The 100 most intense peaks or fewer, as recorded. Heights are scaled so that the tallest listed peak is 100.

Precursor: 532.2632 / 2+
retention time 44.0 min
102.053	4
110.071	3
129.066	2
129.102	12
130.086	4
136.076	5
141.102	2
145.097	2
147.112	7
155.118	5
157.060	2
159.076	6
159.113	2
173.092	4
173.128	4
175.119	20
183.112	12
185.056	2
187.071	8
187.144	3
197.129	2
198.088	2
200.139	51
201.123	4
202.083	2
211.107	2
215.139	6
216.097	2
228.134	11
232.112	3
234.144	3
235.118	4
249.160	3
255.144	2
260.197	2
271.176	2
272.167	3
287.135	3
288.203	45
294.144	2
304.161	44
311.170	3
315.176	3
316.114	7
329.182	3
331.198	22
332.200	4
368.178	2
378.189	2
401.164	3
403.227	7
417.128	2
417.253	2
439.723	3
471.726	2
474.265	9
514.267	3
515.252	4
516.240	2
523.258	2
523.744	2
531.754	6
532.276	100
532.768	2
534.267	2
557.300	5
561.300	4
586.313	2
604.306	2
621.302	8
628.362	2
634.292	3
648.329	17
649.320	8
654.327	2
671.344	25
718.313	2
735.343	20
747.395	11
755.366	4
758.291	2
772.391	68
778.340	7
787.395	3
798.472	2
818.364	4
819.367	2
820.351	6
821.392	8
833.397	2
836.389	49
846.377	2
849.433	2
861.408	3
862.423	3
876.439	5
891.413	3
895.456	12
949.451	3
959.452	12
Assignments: 175.119 -> y1 +R; 288.203 -> y2 +L; 403.227 -> y3 +D; 474.265 -> y4 +A; 621.302 -> y5 +M(+15.99); 735.343 -> y6 +N; 368.178 -> y6^2; 836.389 -> y7 +T; 228.134 -> b2 +NL; 329.182 -> b3 +T; 271.176 -> y2-NH3; 557.300 -> y5-CH4SO; 671.344 -> y6-CH4SO; 718.313 -> y6-NH3; 772.391 -> y7-CH4SO; 211.107 -> b2-NH3; 311.170 -> b3-H2O; 200.139 -> a2; 523.258 -> parent-H2O^2; 523.744 -> parent-NH3^2
ID: NLTNM(+15.99)ADLR
Chance of being right: 0.99
Runners-up: none found
Mods: oxidation on M5 | Formula: C42H74N14O16S | Monoisotopic mass: 1062.5128 Da | Bond coverage: 7 of 8 | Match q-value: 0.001 | Protein: Cilia- and flagella-associated protein 58 central coiled coil domain-containing protein (g.34947, A0A1B6ES40) | Order not shown by the fragments: N1-L2
Probably co-isolated: DAEVSSAVER (2+), giving 187.071 -> b2; 304.161 -> y2; 316.114 -> b3; 561.300 -> y5; 648.329 -> y6; 747.395 -> y7; 876.439 -> y8

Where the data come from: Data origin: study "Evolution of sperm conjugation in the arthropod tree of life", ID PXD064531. Conditions of this sample: organism: Cuerna striata; material: spermatostyles (pooled from several males); extract: SDS-PAGE gel slice, in-gel tryptic digest; fraction: gel slice 2. Proteins were subjected to digestion with trypsin. MS/MS acquired on Orbitrap Fusion Lumos.